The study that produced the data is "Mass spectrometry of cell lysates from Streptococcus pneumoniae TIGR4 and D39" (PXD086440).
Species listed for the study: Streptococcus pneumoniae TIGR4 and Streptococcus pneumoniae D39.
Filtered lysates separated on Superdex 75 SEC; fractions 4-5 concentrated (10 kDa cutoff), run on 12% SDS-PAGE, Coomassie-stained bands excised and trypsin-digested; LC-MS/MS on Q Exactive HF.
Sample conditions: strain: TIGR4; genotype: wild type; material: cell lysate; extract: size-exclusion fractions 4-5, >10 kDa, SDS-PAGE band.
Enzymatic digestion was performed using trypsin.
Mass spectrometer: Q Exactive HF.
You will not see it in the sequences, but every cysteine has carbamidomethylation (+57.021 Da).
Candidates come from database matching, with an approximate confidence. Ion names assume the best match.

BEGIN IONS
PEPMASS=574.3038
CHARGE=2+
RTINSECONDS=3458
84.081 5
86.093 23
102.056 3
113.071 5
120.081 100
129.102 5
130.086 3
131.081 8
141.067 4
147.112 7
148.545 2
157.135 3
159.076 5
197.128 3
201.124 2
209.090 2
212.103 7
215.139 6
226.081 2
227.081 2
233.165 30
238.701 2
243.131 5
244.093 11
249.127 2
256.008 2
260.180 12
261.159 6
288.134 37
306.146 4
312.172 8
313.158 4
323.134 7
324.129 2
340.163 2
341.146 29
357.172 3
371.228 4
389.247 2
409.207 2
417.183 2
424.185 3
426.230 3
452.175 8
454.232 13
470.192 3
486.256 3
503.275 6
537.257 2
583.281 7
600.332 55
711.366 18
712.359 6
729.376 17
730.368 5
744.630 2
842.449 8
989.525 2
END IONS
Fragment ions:
147.112 → y_1+
389.247 → y_3+
503.275 → y_4+
600.332 → y_5+
729.376 → y_6+
842.449 → y_7+
989.525 → y_8+
159.076 → b_2+
306.146 → b_3+
129.102 → y_1-H2O+
130.086 → y_1-NH3+
371.228 → y_3-H2O+
486.256 → y_4-NH3+
711.366 → y_6-H2O+
712.359 → y_6-NH3+
141.067 → b_2-H2O+
288.134 → b_3-H2O+
131.081 → a_2+
212.103 → internal PN
215.139 → internal IE-CO
226.081 → internal NE-H2O
233.165 → internal FI-CO
243.131 → internal IE
244.093 → internal NE
261.159 → internal FI
323.134 → internal EPN-H2O
341.146 → internal EPN
357.172 → internal NEI
84.081 → K-NH3 immonium
86.093 → L/I immonium
102.056 → E immonium
120.081 → F immonium
Match: GTFIEPNEIK
Confidence: 0.99
PTMs: none
Formula: C52H82N12O17
Theoretical neutral mass: 1146.5921 Da
Intensity explained: 81%
Backbone bonds with an ion: 7 of 9
From protein: Ribonuclease J (rnj, A0A0H2ZMS9)
Residues: 278-287
Precursor neutral mass: 1146.593 Da